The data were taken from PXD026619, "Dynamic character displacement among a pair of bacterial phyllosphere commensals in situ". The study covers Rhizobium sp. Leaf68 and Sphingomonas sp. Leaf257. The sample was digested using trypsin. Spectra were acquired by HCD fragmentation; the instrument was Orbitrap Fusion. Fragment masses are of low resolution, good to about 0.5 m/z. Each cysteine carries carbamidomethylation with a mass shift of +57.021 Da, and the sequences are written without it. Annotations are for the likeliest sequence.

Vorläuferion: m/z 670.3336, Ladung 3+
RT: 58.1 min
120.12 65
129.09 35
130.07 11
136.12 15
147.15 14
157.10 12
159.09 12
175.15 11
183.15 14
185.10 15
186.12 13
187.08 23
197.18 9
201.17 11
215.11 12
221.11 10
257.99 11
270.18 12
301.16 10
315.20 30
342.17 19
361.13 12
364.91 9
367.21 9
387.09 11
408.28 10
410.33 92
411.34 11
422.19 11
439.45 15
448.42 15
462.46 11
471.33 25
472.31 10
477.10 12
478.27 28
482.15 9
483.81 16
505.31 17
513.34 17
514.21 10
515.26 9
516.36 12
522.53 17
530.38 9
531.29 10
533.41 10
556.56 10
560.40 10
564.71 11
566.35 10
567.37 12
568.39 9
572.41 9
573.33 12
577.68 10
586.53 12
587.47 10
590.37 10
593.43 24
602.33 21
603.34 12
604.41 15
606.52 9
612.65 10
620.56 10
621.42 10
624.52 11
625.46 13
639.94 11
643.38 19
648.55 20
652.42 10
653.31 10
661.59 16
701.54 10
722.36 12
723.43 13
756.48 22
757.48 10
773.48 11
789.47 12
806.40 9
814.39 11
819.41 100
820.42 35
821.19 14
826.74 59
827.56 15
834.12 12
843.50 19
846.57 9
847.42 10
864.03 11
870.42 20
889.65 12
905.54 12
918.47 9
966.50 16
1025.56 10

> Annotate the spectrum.
147.15 -> y1 +K, 315.20 -> y3 +PA, 478.27 -> y4 +Y, 722.36 -> y6 +ED, 819.41 -> y7 +P, 410.33 -> y7²⁺, 966.50 -> y8 +F, 129.09 -> b2 +AG, 643.38 -> b6, 756.48 -> b7 +I, 843.50 -> b8 +S, 522.53 -> b10²⁺ +VT, 201.17 -> y2-NH3, 120.12 -> imm(F), 136.12 -> imm(Y), 757.48 -> b7 13C, 820.42 -> y7 13C

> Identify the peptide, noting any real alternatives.
AGEEKQISVTFPEDYPAK (0.99)

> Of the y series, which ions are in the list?
y1, y3, y4, y6, y7 and y8.

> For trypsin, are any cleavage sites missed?
No cut occurred after K5, so the count is 1.